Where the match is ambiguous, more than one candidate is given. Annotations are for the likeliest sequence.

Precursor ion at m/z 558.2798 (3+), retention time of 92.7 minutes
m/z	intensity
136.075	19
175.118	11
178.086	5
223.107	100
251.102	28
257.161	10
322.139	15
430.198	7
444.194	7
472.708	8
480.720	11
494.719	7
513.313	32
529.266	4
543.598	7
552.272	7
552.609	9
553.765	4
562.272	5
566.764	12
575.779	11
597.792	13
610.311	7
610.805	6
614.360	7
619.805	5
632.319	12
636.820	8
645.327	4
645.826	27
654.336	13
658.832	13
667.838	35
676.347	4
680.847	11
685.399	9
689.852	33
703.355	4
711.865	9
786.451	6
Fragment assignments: y1 +R 175.118; y4 +PQL 513.313; y4²⁺ 257.161; y5 +T 614.360; y6 +A 685.399; y7 +T 786.451; y11²⁺ 619.805; y12²⁺ +I 676.347; y13²⁺ +A 711.865; y14³⁺ +Y 529.266; b2 +SY 251.102; b3 +A 322.139; y10-NH3²⁺ 575.779; y11-H2O²⁺ 610.805; y12-NH3²⁺ 667.838; y13-NH3²⁺ 703.355; a2 223.107; p-H2O³⁺ 552.272; immonium Y 136.075; p-H2O³⁺+i 552.609
Peptide call: SYAIAITETATPQLR with a calcium ion in place of two protons (+37.947 Da); the site is not settled
Conf.: 90%
From protein: Spore coat protein F (BATR1942_18365, A0ABN3ZF13)
Precursor neutral mass: 1671.818 Da

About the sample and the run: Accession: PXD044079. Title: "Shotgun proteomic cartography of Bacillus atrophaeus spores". In terms of species, the sample is from Bacillus atrophaeus ATCC 9372. Sample conditions: strain: ATCC 9372; material: spores; extract: SDS-PAGE single band, trypsin digest. The proteins underwent trypsin digestion. Measured on Q Exactive HF.